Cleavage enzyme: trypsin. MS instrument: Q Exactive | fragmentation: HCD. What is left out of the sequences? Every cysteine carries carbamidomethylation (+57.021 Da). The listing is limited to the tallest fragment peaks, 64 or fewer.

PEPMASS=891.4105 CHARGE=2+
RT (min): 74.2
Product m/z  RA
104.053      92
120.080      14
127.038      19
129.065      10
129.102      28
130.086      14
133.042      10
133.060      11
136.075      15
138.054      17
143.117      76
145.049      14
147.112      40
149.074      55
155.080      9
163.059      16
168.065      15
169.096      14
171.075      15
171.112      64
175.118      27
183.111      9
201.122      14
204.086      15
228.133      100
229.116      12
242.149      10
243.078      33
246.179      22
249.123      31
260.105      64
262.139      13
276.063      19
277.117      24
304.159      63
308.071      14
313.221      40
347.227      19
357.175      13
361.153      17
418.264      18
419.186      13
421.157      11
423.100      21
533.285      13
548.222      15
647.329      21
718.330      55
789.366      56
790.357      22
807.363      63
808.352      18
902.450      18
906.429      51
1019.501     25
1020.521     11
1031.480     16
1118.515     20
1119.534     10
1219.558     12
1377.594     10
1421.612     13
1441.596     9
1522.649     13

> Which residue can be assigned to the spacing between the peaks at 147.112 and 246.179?
Gap: 99.067 | Match: valine (V) | Residue mass: 99.068

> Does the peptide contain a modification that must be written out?
Yes, oxidation on M7.

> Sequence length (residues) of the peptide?
Its length is 16 residues.

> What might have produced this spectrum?
1) VAGIDCM(ox)IVCNDATVK [99%]

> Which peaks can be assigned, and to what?
imm. M: 104.053
int(AG): 129.065
y1-18: 129.102
y1-17: 130.086
imm. C(cam): 133.042
a2: 143.117
y1: 147.112
b2: 171.112
int(TV-18): 183.111
int(TV): 201.122
b3: 228.133
int(ID): 229.116
int(AGI): 242.149
y2: 246.179
int(VC): 260.105
int(DC): 276.063
int(CM(ox)): 308.071
y3: 347.227
int(AGID): 357.175
y4: 418.264
int(CM(ox)I): 421.157
int(DCM(ox)): 423.100
y5: 533.285
y6: 647.329
y7: 807.363
y8: 906.429
y12: 1441.596

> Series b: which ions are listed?
b2 and b3.

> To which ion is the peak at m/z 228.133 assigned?
Assignment for m/z 228.133: b3, i.e. the first 3 residues (VAG), charge 1+.

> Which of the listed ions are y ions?
y1, y2, y3, y4, y5, y6, y7, y8 and y12.

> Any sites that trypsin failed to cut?
None.